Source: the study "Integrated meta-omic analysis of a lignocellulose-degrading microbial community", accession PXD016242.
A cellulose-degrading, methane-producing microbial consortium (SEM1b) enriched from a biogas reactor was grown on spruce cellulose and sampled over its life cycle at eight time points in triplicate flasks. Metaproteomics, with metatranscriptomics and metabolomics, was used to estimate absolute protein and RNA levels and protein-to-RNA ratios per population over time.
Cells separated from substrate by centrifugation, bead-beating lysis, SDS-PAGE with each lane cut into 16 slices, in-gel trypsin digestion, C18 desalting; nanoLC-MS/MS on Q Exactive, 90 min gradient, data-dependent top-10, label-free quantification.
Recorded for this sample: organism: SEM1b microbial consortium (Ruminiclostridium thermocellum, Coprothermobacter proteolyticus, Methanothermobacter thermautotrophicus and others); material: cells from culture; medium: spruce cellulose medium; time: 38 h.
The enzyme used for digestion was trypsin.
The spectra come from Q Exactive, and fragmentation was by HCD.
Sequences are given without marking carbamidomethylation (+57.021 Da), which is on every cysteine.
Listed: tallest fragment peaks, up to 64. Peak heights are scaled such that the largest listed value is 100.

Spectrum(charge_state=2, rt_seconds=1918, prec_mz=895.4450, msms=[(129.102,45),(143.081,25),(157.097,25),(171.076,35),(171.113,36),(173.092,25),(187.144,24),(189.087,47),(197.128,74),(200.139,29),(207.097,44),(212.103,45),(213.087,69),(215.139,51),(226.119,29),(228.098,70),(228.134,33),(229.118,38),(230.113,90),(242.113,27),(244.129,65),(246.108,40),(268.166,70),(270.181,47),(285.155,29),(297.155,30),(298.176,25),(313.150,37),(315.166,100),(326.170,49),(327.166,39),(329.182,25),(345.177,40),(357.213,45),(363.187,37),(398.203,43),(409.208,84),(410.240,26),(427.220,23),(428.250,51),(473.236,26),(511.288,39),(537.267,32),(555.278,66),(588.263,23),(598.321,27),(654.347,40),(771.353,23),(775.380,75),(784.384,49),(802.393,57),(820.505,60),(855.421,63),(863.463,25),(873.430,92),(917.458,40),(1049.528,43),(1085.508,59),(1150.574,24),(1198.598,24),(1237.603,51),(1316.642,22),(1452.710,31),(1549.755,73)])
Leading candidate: ITAAATSGEAPDITQVGST (prob. 99%)
Monoisotopic mass: 1788.8741 Da | Species: Acetivibrio thermocellus | Order not shown by the fragments: I1-T2, T6-E9, P11-D12, T14-Q15, V16-G17, S18-T19
Fragment ions: a2 (187.144) | y2-H2O (189.087) | b2-H2O (197.128) | y2 (207.097) | b2 (215.139) | int TAA-H2O (226.119) | int TAA (244.129) | y3-H2O (246.108) | b3-H2O (268.166) | int QVG (285.155) | int TAAA (315.166) | int PDI (326.170) | int TQV (329.182) | y4-H2O (345.177) | b4 (357.213) | y4 (363.187) | b5-H2O (410.240) | int PDIT (427.220) | b5 (428.250) | y5-H2O (473.236) | b6-H2O (511.288) | int PDITQ (555.278) | b7-H2O (598.321) | int PDITQV (654.347) | b9-H2O (784.384) | b9 (802.393) | b10-H2O (855.421) | b10 (873.430) | y9 (917.458) | b12 (1085.508) | b13 (1198.598)